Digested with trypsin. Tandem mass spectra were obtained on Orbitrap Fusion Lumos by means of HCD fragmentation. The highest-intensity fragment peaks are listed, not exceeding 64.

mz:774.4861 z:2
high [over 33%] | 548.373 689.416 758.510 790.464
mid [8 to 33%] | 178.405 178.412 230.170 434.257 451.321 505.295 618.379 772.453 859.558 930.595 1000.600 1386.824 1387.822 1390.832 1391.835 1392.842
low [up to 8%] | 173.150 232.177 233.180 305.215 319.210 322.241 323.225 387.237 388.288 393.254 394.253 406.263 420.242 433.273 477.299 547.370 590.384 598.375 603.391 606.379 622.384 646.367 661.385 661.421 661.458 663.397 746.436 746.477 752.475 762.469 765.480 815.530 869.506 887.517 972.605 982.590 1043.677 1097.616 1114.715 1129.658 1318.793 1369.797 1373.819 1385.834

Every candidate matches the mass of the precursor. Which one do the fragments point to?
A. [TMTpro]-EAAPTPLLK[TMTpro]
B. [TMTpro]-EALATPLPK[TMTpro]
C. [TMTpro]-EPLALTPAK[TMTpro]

Choice B, [TMTpro]-EALATPLPK[TMTpro]. Matched b and y fragment ions: 5 for A, 15 for B and 3 for C.

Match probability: 99%
What each peak is: 305.215 is intact tag, 406.263 is a(1), 434.257 is b(1), 451.321 is y(1), 477.299 is a(2), 505.295 is b(2), 548.373 is y(2), 590.384 is a(3), 618.379 is b(3), 661.421 is a(4), 661.458 is y(3), 689.416 is b(4), 758.510 is y(4), 762.469 is a(5), 765.480 is parent-H2O++, 772.453 is b(5)-H2O, 790.464 is b(5), 859.558 is y(5), 869.506 is b(6)-H2O, 887.517 is b(6), 930.595 is y(6), 972.605 is a(7), 982.590 is b(7)-H2O, 1000.600 is b(7), 1043.677 is y(7), 1114.715 is y(8)